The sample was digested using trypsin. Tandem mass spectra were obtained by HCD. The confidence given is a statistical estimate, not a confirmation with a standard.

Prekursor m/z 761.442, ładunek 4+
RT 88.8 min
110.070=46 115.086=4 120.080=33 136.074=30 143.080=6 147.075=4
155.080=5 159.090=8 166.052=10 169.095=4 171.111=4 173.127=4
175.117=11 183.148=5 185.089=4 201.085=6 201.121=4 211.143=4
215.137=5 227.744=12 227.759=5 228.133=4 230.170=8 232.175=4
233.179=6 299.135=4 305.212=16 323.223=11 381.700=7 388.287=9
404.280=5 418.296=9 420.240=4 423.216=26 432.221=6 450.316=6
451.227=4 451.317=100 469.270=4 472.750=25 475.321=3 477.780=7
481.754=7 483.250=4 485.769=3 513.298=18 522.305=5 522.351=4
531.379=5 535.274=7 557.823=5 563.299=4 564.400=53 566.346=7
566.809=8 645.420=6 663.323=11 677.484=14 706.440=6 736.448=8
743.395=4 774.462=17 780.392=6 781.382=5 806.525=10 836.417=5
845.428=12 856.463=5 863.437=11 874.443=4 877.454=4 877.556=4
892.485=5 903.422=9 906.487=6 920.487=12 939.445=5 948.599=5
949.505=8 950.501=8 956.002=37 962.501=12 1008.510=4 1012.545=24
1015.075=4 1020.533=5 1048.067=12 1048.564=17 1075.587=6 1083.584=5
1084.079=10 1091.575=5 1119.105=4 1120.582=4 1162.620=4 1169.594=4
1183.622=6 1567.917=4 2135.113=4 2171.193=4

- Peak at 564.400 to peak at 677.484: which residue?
  The separation is 113.084, consistent with leucine or isoleucine (L/I) at residue mass 113.084.

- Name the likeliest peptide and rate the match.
  (+304.21)-DDQVTVIGAGVTLHEALAAAELLK(+304.21)
Chance of being right: 0.99
Not ruled out: -

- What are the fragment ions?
  - 451.317: y1
- 564.400: y2
- 110.070: Imm-H
- 956.002: b16^2
- 1012.545: b17^2
- 1048.564: b18^2+i
- 305.212: whole tag
- 677.484: y3
- 1048.067: b18^2
- 920.487: b15^2
- 845.428: b5-H2O
- 962.501: b6
- 663.323: b3
- 863.437: b5
- 806.525: y4
- 1084.079: b19^2+i
- 1075.587: b7
- 1183.622: b21^2
- 201.085: EA internal
- 143.080: AA internal
- 948.599: y6
- 1083.584: b19^2
- 215.137: TL internal
- 173.127: VT-CO internal
- 171.111: IG internal
- 1119.105: b20^2
- 420.240: b1
- 451.227: LHEA internal
- 877.556: y5
- 228.133: QV internal
- 115.086: AA-CO internal
- 201.121: VT internal

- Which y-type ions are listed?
  y1, y2, y3, y4, y5 and y6.

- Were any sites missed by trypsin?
  No.

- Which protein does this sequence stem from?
  Transketolase (TKT, P29401), residues 500 to 523.